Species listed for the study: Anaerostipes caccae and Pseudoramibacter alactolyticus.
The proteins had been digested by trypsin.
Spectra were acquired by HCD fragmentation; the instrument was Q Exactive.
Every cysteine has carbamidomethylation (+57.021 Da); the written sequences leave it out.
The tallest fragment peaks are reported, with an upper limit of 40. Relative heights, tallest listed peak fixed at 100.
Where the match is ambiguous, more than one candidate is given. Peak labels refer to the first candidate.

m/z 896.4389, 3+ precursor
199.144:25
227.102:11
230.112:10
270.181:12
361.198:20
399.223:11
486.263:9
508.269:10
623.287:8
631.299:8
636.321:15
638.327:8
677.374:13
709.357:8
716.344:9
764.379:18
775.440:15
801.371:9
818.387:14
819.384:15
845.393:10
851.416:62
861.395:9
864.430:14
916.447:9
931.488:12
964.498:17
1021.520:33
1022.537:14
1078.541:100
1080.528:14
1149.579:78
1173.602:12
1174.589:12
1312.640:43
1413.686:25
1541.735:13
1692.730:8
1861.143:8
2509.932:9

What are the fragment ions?
361.20  y2+
508.27  y3+
636.32  y4+
764.38  y5+
851.42  y6+
964.50  y7+
1021.52  y8+
1078.54  y9+
1149.58  y10+
1312.64  y11+
1413.69  y12+
1541.74  y13+
199.14  b2+
270.18  b3+
399.22  b4+
230.11  int TQ

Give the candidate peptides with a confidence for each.
VVAESATSTATQQTYAGGISQQFWR, 99%

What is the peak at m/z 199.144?
m/z 199.144 = b2+; the first 2 residues (VV), charge 1+.